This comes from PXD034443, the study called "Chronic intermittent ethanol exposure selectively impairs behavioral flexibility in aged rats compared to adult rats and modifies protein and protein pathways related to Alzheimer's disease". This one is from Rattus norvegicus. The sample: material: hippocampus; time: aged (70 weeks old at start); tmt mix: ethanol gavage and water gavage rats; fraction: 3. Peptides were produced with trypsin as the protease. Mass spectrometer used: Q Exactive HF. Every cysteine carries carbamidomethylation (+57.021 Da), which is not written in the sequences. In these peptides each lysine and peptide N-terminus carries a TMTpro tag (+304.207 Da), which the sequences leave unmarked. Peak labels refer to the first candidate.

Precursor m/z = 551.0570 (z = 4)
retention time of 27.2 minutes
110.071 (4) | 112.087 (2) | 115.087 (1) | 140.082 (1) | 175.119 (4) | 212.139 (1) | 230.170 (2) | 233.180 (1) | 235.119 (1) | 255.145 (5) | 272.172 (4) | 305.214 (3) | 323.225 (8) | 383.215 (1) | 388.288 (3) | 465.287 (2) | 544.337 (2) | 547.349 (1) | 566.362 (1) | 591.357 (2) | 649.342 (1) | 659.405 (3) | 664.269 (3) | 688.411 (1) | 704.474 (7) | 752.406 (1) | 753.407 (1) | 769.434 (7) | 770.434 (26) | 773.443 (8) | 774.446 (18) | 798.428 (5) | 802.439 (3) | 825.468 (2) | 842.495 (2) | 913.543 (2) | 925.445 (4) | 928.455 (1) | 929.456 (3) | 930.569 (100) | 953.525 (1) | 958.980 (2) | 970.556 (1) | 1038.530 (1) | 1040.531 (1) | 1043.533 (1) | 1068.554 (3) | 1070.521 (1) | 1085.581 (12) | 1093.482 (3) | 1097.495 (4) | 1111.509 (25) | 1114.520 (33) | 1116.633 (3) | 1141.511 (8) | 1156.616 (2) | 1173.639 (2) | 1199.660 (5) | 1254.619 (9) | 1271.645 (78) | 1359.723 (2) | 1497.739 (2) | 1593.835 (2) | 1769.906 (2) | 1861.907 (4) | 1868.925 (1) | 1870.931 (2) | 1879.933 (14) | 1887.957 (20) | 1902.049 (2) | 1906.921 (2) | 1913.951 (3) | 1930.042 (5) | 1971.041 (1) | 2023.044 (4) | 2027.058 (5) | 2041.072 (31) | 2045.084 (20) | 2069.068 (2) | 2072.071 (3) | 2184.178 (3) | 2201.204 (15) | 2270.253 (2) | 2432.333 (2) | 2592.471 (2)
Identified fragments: 110.071 [imm(H)]; 112.087 [imm(R-NH3)]; 175.119 [y1]; 235.119 [internal-PH]; 255.145 [y2-NH3]; 272.172 [y2]; 305.214 [tag ion]; 591.357 [b2-NH3]; 659.405 [internal-PEK]; 664.269 [internal-PHQDAD]; 688.411 [b3-NH3]; 704.474 [y3]; 825.468 [b4-NH3]; 842.495 [b4]; 913.543 [y5-NH3]; 930.569 [y5]; 953.525 [b5-NH3]; 970.556 [b5]; 1068.554 [b6-NH3]; 1085.581 [b6]; 1116.633 [y7]; 1156.616 [b7]; 1254.619 [b8-NH3]; 1271.645 [b8]; 1359.723 [y9]; 1497.739 [b10]; 1593.835 [y11]; 1902.049 [a11]; 1930.042 [b11]; 2201.204 [parent]
Assignment: FRPHQDADPEKPR
Conf.: 99%
PTMs: only the fixed ones | Precursor error: -0.4 ppm | Intensity explained: 48% | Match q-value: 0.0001 | Protein: hyaluronoglucosaminidase (Cemip2, A0A0G2JZA7) | Order not fixed by the main ion series: F1-R2, P3-H4, P9-E10